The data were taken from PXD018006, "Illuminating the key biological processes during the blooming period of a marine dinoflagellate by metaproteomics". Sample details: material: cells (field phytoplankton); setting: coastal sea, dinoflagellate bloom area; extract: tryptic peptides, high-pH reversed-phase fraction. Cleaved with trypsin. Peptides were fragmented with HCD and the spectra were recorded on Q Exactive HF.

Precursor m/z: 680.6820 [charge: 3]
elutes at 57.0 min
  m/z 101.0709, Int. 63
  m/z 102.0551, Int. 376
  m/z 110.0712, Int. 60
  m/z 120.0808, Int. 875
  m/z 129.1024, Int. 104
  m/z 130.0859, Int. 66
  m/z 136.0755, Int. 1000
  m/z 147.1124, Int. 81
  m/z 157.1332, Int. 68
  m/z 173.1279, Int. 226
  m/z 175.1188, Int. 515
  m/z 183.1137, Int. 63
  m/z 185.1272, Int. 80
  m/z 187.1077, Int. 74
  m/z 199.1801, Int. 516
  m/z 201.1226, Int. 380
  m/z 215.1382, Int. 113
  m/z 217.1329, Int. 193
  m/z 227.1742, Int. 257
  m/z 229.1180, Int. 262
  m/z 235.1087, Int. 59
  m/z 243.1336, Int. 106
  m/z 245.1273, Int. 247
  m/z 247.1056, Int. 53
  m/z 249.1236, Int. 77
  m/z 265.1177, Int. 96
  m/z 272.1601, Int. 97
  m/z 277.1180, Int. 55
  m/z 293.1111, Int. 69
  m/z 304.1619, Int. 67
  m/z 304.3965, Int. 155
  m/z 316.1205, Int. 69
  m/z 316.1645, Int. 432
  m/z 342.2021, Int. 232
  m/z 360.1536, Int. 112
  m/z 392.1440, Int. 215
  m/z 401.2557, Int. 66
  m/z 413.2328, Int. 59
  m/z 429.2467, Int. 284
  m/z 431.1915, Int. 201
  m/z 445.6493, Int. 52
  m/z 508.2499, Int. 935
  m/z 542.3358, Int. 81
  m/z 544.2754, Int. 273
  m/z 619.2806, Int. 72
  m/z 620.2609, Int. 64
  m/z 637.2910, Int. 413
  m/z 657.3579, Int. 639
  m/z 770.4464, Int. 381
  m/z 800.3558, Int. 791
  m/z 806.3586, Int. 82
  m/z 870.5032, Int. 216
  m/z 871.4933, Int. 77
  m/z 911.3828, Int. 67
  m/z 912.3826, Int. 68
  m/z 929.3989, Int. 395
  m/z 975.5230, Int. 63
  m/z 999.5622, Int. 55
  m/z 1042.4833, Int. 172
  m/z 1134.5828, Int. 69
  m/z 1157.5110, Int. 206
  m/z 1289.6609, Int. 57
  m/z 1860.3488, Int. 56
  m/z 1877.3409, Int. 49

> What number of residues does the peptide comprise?
Number of residues: 17.

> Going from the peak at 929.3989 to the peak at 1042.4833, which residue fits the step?
The match is leucine or isoleucine (L/I): gap 113.0844, residue mass 113.0841.

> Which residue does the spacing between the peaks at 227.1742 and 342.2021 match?
The separation is 115.0279, consistent with aspartate (D) at residue mass 115.0269.

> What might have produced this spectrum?
- LLDPFALLDLEYEGFER (confidence 0.99)

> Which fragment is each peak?
136.08 = Y immonium, 508.25 = y4, 120.08 = F immonium, 800.36 = y6, 657.36 = b6, 199.18 = a2, 175.12 = y1, 316.16 = int(PFA), 637.29 = y5, 929.40 = y7, 770.45 = b7, 201.12 = int(LD-CO), 102.06 = E immonium, 429.25 = int(PFAL), 229.12 = int(LD), 227.17 = b2, 245.13 = int(PF), 342.20 = b3, 1157.51 = y9, 431.19 = int(DPFA), 217.13 = int(PF-CO), 1042.48 = y8, 215.14 = int(LE-CO), 360.15 = int(DPF), 243.13 = int(LE), 265.12 = int(EY-CO), 542.34 = int(PFALL), 185.13 = int(AL), 249.12 = int(FE-CO), 619.28 = y5-H2O, 293.11 = int(EY), 157.13 = int(AL-CO), 912.38 = y7-H2O 13C, 304.16 = y2, 911.38 = y7-H2O, 620.26 = y5-NH3, 277.12 = int(FE)

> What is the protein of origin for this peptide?
SPX domain-containing protein (PCOR1329_LOCUS18832, A0ABN9RAR4, Prorocentrum cordatum), residues 777 to 793 (not unique: other genes encoding it, 1).

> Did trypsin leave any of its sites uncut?
Zero missed sites.

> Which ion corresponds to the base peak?
m/z 136.0755 is labelled Y immonium, which refers to the immonium ion of tyrosine.